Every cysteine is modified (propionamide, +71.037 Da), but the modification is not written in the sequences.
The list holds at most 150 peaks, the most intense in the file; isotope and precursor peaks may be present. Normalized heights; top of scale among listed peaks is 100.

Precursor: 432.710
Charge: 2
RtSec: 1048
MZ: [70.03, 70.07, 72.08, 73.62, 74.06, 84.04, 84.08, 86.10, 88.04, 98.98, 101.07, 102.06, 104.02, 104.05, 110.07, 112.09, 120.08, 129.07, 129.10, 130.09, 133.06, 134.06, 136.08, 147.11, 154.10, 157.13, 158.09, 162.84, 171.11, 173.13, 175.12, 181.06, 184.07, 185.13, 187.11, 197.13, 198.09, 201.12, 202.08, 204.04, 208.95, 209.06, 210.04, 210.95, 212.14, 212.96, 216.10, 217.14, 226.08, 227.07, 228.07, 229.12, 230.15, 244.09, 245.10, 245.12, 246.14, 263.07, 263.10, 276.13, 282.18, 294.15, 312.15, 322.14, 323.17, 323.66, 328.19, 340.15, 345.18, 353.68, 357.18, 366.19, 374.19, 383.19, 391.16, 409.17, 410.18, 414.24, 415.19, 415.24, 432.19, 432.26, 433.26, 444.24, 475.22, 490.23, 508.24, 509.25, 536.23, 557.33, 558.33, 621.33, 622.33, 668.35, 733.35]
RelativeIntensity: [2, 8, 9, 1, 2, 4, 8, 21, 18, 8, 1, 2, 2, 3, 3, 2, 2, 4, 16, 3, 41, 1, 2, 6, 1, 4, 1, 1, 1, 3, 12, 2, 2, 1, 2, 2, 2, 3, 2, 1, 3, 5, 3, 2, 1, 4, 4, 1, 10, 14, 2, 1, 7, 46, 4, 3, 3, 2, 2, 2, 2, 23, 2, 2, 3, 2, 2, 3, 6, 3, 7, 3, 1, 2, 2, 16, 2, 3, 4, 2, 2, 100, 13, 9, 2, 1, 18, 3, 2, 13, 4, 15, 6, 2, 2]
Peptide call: DQLVDM[Oxidation]K
Probability correct: 99%
Chemical formula: C35H61N9O14S; Monoisotopic mass: 863.4059 Da; Share of listed intensity explained: 51%; Backbone bonds with an ion: 5 of 6; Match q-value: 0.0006; Protein: Fibrinogen alpha chain (FGA, P02672); Measured neutral mass: 863.405 Da
Identified fragments:
147.11 y1
294.15 y2
409.17 y3
508.24 y4
621.33 y5
244.09 b2
357.18 b3
129.10 y1-H2O
130.09 y1-NH3
230.15 y2-CH4SO
345.18 y3-CH4SO
391.16 y3-H2O
444.24 y4-CH4SO
490.23 y4-H2O
557.33 y5-CH4SO
366.19 y6-H2O²⁺
226.08 b2-H2O
227.07 b2-NH3
340.15 b3-NH3
88.04 a1
216.10 a2
263.07 int(DM[Oxidation])
328.19 int(LVD)
475.22 int(LVDM[Oxidation])
72.08 imm. V
84.04 imm. Q-NH3
84.08 imm. K-NH3
86.10 imm. L/I
101.07 imm. Q
104.05 imm. M
228.07 b2-NH3 13C
245.10 b2 13C
410.18 y3 13C
509.25 y4 13C
558.33 y5-CH4SO 13C
622.33 y5 13C

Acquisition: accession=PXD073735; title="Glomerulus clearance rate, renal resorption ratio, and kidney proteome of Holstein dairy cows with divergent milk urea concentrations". Origin (species): Bos taurus. The proteins underwent trypsin digestion. The data come from Q Exactive HF.